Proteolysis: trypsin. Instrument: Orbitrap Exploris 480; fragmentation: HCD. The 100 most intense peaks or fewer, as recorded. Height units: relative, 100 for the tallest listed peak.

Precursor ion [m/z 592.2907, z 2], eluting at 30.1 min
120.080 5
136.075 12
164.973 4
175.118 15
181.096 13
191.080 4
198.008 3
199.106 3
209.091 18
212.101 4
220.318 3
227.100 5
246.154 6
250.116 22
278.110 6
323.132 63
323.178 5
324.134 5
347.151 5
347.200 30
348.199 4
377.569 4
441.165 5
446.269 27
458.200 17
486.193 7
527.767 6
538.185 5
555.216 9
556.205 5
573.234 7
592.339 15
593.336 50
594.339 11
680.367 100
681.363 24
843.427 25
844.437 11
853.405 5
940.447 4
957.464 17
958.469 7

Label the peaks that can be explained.
ion	m/z
y1 +R	175.12
y2 +A	246.15
y3 +T	347.20
y4 +V	446.27
y6 +SF	680.37
y7 +Y	843.43
y8 +N	957.46
y9++ +P	527.77
b2 +EP	227.10
y8-NH3	940.45
b2-H2O	209.09
b3-H2O	323.13
b4-H2O	486.19
a2	199.11
int. PN	212.10
int. NY-CO	250.12
int. NY	278.11
immonium F	120.08
immonium Y	136.08
b3-H2O 13C	324.13
y7 13C	844.44
y8 13C	958.47

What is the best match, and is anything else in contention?
EPNYSFVTAR 99%